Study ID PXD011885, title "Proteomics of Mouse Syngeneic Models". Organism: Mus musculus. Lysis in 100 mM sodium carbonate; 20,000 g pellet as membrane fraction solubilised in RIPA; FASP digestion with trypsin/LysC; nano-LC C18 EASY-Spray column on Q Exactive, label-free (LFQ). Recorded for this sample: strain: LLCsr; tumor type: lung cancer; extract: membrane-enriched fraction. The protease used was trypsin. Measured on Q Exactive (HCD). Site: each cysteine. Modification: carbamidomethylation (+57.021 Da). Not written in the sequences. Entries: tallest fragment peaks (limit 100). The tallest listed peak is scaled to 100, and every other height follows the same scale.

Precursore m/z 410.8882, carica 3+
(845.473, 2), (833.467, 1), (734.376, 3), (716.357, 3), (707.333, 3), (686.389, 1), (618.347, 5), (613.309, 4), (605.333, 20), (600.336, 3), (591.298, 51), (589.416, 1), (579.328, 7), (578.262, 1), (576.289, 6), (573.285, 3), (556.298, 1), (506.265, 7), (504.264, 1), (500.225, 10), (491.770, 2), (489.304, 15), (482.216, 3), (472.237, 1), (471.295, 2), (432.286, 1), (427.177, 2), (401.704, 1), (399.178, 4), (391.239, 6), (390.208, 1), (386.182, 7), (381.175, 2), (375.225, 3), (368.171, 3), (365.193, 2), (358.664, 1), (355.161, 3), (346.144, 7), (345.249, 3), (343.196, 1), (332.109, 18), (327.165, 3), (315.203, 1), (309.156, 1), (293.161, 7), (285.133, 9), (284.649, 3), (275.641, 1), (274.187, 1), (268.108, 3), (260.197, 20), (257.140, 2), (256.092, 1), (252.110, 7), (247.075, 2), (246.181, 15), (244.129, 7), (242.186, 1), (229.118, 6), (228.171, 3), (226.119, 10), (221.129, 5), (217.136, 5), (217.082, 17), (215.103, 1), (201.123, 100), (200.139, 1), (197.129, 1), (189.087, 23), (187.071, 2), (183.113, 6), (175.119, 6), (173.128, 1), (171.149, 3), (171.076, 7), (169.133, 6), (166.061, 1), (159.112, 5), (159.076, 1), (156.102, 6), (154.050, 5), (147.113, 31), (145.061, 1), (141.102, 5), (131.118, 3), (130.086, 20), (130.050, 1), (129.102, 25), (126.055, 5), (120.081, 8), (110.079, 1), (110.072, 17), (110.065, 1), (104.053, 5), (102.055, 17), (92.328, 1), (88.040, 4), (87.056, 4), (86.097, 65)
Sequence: TFHNLEGSVVK
Chance of being right: 99%
Chemical formula: C55H87N15O17 | Theoretical neutral mass: 1229.6404 Da | Backbone bonds with an ion: 9 of 10 | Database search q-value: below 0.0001 | Protein: Endoplasmic reticulum metallopeptidase 1 (Ermp1, Q3UVK0) | Organism: Mus musculus | Measured neutral mass: 1229.643 Da | Order not shown by the fragments: T1-F2
Peak labels: 86.097 Imm-L/I | 87.056 Imm-N | 102.055 Imm-E | 110.072 Imm-H | 120.081 Imm-F | 129.102 y1-H2O | 130.086 y1-NH3 | 147.113 y1 | 173.128 y3(2+) | 221.129 a2 | 226.119 int(GSV-H2O) | 228.171 y2-H2O | 244.129 int(GSV) | 246.181 y2 | 343.196 int(GSVV) | 345.249 y3 | 365.193 int(HNL) | 368.171 b3-H2O | 386.182 b3 | 399.178 int(FHN) | 432.286 y4 | 471.295 y5-H2O | 482.216 b4-H2O | 489.304 y5 | 491.770 y9(2+) | 500.225 b4 | 556.298 y10-H2O(2+) | 600.336 y6-H2O | 613.309 b5 | 618.347 y6 | 845.473 y8
Likely co-fragmented peptide: SEVDMLK, charge 2, m/z 411.21; its peaks: 217.082 b2 | 260.197 y2 | 391.239 y3 | 506.265 y4 | 605.333 y5 | 734.376 y6